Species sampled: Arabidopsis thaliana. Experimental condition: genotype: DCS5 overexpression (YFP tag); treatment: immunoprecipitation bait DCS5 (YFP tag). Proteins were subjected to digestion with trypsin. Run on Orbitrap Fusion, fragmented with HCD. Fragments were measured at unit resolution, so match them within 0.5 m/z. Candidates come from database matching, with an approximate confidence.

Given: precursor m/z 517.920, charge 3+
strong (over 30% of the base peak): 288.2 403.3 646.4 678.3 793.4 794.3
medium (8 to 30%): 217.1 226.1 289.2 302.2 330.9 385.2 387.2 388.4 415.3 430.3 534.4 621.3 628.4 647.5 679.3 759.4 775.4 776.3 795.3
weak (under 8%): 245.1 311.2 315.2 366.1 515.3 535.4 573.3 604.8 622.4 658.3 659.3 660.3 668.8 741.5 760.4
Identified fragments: 288.2: y2+ +LR | 387.2: y3+ +V | 534.4: y4+ +M(+15.99) | 621.3: y5+ +S | 311.2: y5++ | 793.4: y7+ +TA | 430.3: b4+ | 660.3: b6+ +DD | 330.9: b6++ | 759.4: b7+ +V | 388.4: y7-H2O++ | 315.2: a3+ | 535.4: y4+ isotope | 622.4: y5+ isotope | 760.4: b7+ isotope | 794.3: y7+ isotope
Leading candidate: GERSDDVTASM(+15.99)VLR
Posterior probability: 99%
Other possibilities: n/a
Modified residues: oxidation on M11 | Calculated monoisotopic mass: 1550.7359 Da | Cleavages seen: 7 of 13 | Precursor neutral mass: 1550.738 Da | Order not fixed by the main ion series: G1-S4, T8-A9, L13-R14